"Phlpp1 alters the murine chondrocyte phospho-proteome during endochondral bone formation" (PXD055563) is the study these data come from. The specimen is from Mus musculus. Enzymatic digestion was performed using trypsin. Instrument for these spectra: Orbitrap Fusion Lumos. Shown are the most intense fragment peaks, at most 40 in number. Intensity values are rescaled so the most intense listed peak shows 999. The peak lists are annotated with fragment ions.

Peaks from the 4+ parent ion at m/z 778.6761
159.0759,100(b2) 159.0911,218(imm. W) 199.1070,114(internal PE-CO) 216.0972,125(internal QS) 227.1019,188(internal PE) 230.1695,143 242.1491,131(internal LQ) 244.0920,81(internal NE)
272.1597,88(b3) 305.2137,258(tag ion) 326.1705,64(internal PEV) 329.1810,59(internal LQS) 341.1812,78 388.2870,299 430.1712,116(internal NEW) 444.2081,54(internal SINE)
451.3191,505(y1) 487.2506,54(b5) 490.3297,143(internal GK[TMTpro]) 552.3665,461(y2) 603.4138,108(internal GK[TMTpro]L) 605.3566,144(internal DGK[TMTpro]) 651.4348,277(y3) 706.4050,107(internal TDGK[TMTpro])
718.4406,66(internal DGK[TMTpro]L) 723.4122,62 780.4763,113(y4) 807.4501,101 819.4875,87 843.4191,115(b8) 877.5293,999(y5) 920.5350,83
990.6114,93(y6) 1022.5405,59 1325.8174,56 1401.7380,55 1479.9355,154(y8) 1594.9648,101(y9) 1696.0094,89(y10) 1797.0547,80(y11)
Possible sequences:
1. SALQSINEWASQTTDGK[TMTpro]LPEVTK[TMTpro] [99%]
PTMs: a TMTpro tag on K17 and a TMTpro tag on K23; Molecular formula: C124[13C]14H225N31[15N]4O45; Mass error: +0.3 ppm; Matched intensity: 84%; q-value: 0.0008; Taxon: Mus musculus; Neutral mass: 3110.675 Da